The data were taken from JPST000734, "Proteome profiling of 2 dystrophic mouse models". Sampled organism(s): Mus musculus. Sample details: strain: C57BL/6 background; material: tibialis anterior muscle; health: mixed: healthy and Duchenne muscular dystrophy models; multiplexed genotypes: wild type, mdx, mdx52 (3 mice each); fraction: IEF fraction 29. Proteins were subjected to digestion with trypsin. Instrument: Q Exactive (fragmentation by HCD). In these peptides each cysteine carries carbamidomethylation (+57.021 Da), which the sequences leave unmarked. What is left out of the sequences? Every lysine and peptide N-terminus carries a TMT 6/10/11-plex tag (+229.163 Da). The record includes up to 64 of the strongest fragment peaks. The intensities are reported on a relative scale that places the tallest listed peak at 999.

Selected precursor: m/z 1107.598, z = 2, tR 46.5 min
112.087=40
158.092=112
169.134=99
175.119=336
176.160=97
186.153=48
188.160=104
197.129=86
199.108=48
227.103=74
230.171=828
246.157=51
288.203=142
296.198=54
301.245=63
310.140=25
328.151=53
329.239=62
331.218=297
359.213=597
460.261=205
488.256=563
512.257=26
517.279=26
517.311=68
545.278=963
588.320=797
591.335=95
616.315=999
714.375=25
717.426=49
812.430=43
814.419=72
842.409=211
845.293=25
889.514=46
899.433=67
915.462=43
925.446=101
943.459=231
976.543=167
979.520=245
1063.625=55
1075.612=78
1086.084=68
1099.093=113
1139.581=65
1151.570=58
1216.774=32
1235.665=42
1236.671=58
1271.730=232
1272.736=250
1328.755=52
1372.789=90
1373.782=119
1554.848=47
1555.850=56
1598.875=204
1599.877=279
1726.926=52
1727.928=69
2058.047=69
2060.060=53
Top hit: EEGAPETPVVSATTVGTLAR
Match probability: 99%
Close rivals: none
Chemical formula: C92[13C]4H161N24[15N]O34 | Monoisotopic mass: 2213.1742 Da | Explained intensity: 83% | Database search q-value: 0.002 | Protein: Plectin (Plec, Q9QXS1) | Protein positions: 152-171 | Protein's organism: Mus musculus | Precursor neutral mass: 2213.181 Da | Order taken from the database: P5-E6, P8-V9, A12-T13, T14-V15, G16-L18
Assigned peaks:
112.087: imm(R-NH3)
158.092: y1-NH3
169.134: int. PV-CO
175.119: y1
197.129: int. PV
199.108: int. TP
227.103: int. PE
230.171: cleaved tag
246.157: y2
296.198: int. PVV
310.140: int. PET-H2O
328.151: int. PET
331.218: a1
359.213: b1
460.261: a2
488.256: b2
517.279: a3
517.311: y5
545.278: b3
588.320: a4
616.315: b4
717.426: y7
814.419: a6
842.409: b6
889.514: y9
915.462: a7
925.446: b7-H2O
943.459: b7
976.543: y10
1075.612: y11
1139.581: b9
1271.730: y13
1272.736: y13+i
1372.789: y14
1373.782: y14+i
1598.875: y16
1599.877: y16+i
1726.926: y18
1727.928: y18+i